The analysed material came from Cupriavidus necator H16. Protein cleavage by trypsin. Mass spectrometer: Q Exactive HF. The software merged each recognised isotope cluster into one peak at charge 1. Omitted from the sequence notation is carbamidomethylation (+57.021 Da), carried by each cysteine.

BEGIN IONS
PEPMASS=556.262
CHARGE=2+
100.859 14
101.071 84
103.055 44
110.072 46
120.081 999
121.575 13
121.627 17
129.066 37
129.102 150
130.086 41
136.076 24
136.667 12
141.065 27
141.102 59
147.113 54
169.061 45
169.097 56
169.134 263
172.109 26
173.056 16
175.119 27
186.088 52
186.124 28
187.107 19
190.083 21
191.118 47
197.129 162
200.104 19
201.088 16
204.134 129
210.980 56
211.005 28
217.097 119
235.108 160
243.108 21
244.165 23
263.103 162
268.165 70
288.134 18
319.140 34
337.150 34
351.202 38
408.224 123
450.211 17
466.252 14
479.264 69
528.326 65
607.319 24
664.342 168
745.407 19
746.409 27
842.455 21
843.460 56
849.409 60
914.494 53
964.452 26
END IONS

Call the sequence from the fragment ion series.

Precursor m/z 556.262 at 2+ works out to 1110.509 Da neutral mass.

From a start of water plus a proton (19.018), the y ions read from the C-terminal end:
y1 147.113: +128.095 = K
y2 204.134: +57.021 = G
y3 351.202: +147.068 = F
y4 408.224: +57.022 = G
y5 479.264: +71.040 = A
y(n) 607.319: +128.055 = possibly Q, or A + G (order not shown)
y(n) 664.342: +57.023 = G
y(n) 849.409: +185.067 = possibly A + N, or G + Q (order not shown)
y(n) 964.452: +115.043 = D
Gap between the last y ion and the whole peptide (MH+): 147.06 = F

These steps get as far as FD[185.067]G[128.055]AGFGK, leaving the gaps open.

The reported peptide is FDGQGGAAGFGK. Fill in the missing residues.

Gap 185.067 -> GQ (185.080)
Gap 128.055 -> GA (128.059)
The peptide's calculated mass is 1110.509 Da.

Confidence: confident
Peak identities:
- y_1, 147.113
- y_2, 204.134
- y_3, 351.202
- y_4, 408.224
- y_5, 479.264
- y_7, 607.319
- y_8, 664.342
- y_10, 849.409
- y_11, 964.452
- b_2, 263.103
- y_1-H2O, 129.102
- y_1-NH3, 130.086
- y_2-H2O, 186.124
- y_2-NH3, 187.107
- a_2, 235.108
- int GA, 129.066
- int DG, 173.056
- int GQ, 186.088
- int GAA, 200.104
- int GQG, 243.108
- immonium Q, 101.071
- immonium F, 120.081